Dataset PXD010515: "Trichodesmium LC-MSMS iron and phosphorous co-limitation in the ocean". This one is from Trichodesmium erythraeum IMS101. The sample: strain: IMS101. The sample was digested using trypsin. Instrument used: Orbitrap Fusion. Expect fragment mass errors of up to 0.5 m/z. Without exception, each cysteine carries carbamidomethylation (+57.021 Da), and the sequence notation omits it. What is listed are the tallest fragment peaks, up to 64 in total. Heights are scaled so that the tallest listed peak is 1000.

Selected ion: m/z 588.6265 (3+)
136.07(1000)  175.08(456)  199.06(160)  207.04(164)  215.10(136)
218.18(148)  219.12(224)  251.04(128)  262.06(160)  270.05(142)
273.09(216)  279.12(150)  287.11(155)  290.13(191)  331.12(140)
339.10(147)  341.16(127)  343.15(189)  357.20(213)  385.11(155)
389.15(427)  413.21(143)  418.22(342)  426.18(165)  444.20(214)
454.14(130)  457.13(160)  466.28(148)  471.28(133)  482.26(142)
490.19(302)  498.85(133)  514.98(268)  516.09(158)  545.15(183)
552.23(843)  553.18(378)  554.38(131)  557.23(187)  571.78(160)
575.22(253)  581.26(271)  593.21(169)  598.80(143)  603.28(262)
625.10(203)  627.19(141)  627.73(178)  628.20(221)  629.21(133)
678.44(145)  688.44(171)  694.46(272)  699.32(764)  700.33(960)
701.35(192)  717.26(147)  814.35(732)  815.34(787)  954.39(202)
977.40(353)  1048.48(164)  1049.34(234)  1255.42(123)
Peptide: FVQDLLAYDFYVDR, probability 99%
Formula: C84H118N18O24
Precursor error: +0.6 ppm
Share of listed intensity explained: 43%
Species: Trichodesmium erythraeum
Measured neutral mass: 1762.858 Da
Stretches of unproven order: F1-D4
Ions assigned: 136.07: imm. Y, 175.08: y_1, 219.12: a_2, 273.09: y_2-NH3, 290.13: y_2, 357.20: b_3-H2O, 389.15: y_3, 490.19: b_4, 552.23: y_4, 553.18: y_4 13C, 581.26: y_9^2+, 603.28: b_5, 688.44: b_11^2+, 699.32: y_5, 814.35: y_6, 977.40: y_7, 1048.48: y_8